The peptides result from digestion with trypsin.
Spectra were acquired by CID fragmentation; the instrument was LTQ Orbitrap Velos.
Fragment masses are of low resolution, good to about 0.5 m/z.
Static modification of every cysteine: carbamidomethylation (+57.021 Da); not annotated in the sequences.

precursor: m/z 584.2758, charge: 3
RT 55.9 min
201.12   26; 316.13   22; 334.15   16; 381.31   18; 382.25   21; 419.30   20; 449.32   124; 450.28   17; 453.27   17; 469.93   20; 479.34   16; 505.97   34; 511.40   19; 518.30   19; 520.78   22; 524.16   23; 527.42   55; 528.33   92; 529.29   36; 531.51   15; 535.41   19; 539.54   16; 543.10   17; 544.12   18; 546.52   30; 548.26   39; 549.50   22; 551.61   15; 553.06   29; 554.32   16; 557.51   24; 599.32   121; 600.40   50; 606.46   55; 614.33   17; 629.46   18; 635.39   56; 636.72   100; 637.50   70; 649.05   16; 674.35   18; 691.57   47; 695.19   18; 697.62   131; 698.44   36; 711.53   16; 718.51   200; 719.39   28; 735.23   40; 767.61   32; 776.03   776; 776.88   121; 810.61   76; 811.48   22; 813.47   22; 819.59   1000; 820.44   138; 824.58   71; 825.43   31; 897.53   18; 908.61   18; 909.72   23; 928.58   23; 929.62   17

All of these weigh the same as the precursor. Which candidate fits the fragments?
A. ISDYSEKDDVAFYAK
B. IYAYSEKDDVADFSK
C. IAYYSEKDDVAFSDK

Option A: ISDYSEKDDVAFYAK. Matched b and y ions stand at 17 for A, 5 for B and 4 for C.

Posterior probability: 99%
Identified fragments: [(528.33, "y4"), (599.32, "y5 +A"), (813.47, "y7 +DV"), (928.58, "y8 +D"), (636.72, "y11++ +SEK"), (718.51, "y12++ +Y"), (776.03, "y13++ +D"), (819.59, "y14++ +S"), (316.13, "b3 +ISD"), (469.93, "b8++"), (527.42, "b9++ +D"), (548.26, "b5-H2O"), (529.29, "y4 iso1"), (600.40, "y5 iso1"), (929.62, "y8 iso1")]